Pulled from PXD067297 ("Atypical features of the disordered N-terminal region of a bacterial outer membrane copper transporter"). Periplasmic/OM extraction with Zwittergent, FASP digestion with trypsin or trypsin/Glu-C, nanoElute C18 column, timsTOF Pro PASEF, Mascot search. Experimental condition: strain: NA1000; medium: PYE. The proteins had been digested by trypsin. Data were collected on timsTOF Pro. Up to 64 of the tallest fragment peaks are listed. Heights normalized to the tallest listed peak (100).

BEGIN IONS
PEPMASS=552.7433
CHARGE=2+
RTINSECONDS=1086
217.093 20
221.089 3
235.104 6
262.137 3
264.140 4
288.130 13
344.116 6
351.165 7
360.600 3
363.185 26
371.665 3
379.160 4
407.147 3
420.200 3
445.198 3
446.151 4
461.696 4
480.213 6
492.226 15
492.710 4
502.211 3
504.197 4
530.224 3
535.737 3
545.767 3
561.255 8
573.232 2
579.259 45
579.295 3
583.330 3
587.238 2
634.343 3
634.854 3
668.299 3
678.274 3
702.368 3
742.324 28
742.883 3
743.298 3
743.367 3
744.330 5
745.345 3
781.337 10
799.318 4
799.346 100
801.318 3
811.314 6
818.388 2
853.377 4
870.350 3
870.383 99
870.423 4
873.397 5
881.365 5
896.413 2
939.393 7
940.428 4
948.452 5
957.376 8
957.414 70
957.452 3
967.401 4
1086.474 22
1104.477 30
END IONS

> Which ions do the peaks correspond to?
y2 262.137
y3 363.185
y4 492.226
y5 579.259
y6 742.324
y6++ 371.665
y7 799.346
y8 870.383
y9 957.414
b2 235.104
y5-H2O 561.255
y7-H2O 781.337
y9-H2O 939.393
b2-H2O 217.093
b3-H2O 288.130
p 1104.477
SAGY internal 379.160

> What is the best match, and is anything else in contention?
{"FSAGYSETDK": "secure"}

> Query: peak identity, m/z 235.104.
That peak, m/z 235.104, is b2: the first 2 residues (FS), charge 1+.

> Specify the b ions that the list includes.
b2.

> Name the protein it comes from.
TonB-dependent receptor (CCNA_02910, A0A0H3CBS1), residues 177 to 186.

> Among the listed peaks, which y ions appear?
y2, y3, y4, y5, y6, y7, y8 and y9.